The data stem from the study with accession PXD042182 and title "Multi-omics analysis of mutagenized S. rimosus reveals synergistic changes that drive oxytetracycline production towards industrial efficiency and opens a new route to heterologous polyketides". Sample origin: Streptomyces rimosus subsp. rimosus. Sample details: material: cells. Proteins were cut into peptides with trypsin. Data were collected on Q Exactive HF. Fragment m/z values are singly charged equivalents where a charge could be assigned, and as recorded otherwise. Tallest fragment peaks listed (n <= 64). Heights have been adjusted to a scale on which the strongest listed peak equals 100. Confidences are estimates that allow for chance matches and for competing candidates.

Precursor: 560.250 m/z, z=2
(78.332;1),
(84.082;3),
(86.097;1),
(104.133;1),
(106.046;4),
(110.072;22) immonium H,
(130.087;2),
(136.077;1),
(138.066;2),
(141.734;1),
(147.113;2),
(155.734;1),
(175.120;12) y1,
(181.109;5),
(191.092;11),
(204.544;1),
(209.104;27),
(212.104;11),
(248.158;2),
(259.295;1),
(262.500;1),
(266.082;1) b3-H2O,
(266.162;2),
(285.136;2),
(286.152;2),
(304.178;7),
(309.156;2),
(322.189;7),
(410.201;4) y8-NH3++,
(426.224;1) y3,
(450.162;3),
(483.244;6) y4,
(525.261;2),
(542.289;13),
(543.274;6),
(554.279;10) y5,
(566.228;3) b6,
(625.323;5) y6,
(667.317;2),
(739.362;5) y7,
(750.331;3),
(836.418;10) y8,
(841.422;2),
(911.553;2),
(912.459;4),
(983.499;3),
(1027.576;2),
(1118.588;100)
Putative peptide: (pyro)-QGDPNAAGNHR
Estimated probability: 99%
Formula: C44H66N18O17
Monoisotopic mass: 1118.4853 Da
Explained intensity: 25%
Cleavages seen: 7 of 10
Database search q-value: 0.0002
Protein: L-glyceraldehyde 3-phosphate reductase (gpr1, A0ABY3YXR3)